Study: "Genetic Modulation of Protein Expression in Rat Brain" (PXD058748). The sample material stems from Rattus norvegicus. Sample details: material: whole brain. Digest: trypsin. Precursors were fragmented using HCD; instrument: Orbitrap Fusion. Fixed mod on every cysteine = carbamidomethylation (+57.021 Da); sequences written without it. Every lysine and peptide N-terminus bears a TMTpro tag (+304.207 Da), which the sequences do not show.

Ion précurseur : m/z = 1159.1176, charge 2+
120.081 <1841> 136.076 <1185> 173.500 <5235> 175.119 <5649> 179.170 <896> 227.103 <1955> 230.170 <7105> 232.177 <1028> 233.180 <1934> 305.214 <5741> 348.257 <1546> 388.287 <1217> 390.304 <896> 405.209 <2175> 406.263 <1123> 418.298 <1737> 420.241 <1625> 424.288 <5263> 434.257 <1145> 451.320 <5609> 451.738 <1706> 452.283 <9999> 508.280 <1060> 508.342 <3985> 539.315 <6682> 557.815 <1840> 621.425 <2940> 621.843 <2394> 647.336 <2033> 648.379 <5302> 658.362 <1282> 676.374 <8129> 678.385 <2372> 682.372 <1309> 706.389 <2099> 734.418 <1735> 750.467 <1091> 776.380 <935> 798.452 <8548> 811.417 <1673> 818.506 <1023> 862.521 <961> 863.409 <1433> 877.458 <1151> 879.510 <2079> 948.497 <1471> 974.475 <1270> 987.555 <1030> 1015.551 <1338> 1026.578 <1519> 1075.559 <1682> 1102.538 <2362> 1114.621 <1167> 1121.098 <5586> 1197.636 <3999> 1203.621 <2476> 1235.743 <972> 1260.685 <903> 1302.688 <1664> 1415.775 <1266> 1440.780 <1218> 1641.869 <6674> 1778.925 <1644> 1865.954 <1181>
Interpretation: FSHPEIVQLVSELETER (firm, 99%)
Modifications: only the fixed ones; Calculated mass: 2316.2286 Da; Precursor mass error: -3.4 ppm; Explained intensity: 50%; Observed mass: 2316.221 Da; Order taken from the database: P4-E5, L13-E14, T15-E16
Peak labels: 120.081 is imm. F | 175.119 is y1 | 227.103 is internal PE | 305.214 is tag ion | 405.209 is y3 | 424.288 is a1 | 452.283 is b1 | 539.315 is b2 | 621.843 is b8^2+ | 647.336 is y5 | 648.379 is a3 | 658.362 is b3-H2O | 676.374 is b3 | 678.385 is b9^2+ | 776.380 is y6 | 863.409 is y7 | 987.555 is a6 | 1015.551 is b6 | 1075.559 is y9 | 1114.621 is b7 | 1203.621 is y10 | 1302.688 is y11 | 1415.775 is y12 | 1641.869 is y14 | 1778.925 is y15 | 1865.954 is y16